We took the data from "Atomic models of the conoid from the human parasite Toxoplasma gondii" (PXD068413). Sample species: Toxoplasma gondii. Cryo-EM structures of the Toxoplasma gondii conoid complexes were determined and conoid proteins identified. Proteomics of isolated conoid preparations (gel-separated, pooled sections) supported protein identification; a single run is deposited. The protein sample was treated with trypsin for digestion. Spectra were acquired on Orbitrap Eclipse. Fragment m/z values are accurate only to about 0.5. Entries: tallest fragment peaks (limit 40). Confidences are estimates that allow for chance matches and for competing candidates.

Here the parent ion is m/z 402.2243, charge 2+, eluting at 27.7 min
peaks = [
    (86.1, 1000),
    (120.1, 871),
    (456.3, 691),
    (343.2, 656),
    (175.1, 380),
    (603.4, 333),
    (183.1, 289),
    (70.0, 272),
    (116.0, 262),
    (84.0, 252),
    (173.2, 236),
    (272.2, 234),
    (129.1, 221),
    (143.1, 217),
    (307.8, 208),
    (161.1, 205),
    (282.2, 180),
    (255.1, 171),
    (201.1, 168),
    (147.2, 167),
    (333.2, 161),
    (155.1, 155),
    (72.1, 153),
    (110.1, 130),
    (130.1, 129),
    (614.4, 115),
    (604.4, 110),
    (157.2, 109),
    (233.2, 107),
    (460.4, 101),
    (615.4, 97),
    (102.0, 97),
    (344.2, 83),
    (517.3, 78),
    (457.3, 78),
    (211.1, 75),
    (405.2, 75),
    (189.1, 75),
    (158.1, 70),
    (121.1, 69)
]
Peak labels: 175.1 (y1), 272.2 (y2), 343.2 (y3), 456.3 (y4), 603.4 (y5), 201.1 (b2), 157.2 (y1-H2O), 255.1 (y2-NH3), 183.1 (b2-H2O), 102.0 (a1), 173.2 (a2), 70.0 (Imm-P), 86.1 (Imm-L/I), 120.1 (Imm-F), 457.3 (y4 isotope), 604.4 (y5 isotope)
First choice: EAFLAPR
Estimated confidence: 0.98
PTMs: none; Formula: C37H58N10O10; Share of listed intensity explained: 63%; Source protein: Alveolin domain containing intermediate filament IMC7 (IMC7, S8GJM7); Protein's organism: Toxoplasma gondii; Order not fixed by the main ion series: E1-A2